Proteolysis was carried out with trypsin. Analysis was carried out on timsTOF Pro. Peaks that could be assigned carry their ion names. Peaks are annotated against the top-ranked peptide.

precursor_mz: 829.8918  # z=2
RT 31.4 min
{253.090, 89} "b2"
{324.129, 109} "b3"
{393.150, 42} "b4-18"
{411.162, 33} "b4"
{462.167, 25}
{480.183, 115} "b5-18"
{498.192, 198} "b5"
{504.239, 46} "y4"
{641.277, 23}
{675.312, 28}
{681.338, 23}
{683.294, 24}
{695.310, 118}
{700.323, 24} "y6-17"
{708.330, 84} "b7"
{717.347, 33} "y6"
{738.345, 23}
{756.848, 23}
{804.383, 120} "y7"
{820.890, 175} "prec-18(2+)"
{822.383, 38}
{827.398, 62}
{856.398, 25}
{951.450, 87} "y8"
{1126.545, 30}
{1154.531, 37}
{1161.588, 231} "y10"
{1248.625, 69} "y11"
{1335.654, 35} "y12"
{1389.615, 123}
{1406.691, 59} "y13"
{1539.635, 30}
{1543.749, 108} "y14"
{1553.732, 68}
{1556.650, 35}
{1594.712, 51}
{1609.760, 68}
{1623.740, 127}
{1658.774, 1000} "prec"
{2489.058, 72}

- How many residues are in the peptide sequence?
  Residues: 15.

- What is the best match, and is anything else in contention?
  DHASSPLFSNVNENK (high)

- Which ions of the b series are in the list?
  b2, b3, b4, b5 and b7.

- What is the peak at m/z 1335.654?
  That's y12 at m/z 1335.654, in other words the last 12 residues (SSPLFSNVNENK), charge 1+.

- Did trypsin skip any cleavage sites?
  No.

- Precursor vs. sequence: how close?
  The theoretical value, m/z 829.8921, yields a relative error of -0.3 ppm.